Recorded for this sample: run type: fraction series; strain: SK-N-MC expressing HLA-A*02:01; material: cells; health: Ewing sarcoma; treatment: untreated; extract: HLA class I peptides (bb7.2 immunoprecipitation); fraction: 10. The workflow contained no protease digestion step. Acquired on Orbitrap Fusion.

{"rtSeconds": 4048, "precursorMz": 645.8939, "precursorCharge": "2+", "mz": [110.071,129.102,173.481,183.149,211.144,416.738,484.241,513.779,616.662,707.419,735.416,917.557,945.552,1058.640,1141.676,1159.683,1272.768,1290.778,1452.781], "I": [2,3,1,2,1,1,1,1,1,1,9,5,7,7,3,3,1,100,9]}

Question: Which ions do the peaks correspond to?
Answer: 110.07 immonium H, 416.74 b7^2, 707.42 a6, 735.42 b6, 917.56 a8, 945.55 b8, 1058.64 b9, 1141.68 b10-H2O, 1159.68 b10, 1290.78 p

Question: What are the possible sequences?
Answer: KLQEVHPLLTL
Confidence in the match: 0.99
Next best: none found

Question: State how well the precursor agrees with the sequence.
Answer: +2.0 ppm, based on a calculated m/z of 645.8926.

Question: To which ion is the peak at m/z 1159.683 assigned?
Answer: The m/z 1159.683 peak is b10, meaning the first 10 residues (KLQEVHPLLT), charge 1+.